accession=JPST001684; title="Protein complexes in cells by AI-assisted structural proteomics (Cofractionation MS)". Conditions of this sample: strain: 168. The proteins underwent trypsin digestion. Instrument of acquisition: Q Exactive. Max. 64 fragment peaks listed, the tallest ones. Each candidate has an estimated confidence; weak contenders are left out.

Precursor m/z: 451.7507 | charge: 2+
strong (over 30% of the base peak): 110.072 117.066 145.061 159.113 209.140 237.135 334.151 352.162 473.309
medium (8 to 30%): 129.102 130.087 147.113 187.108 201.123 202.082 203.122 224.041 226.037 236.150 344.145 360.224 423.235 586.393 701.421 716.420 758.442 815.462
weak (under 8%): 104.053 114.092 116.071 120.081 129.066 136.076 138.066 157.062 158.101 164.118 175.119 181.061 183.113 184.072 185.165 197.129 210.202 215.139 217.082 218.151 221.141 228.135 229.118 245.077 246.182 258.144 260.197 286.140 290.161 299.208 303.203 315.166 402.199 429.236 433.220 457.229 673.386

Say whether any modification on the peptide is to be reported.
Yes, it carries deamidation on N4.

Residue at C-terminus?
The residue is lysine (K).

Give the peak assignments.
147.113	y1
246.182	y2
303.203	y3
360.224	y4
473.309	y5
586.393	y6
701.421	y7
758.442	y8
815.462	y9
145.061	b2
202.082	b3
129.102	y1-18
130.087	y1-17
184.072	b3-18
117.066	a2
228.135	internal LGG
286.140	internal GN[Deamidated]L

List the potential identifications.
SGGN[Deamidated]LLGGVK (high, 99%)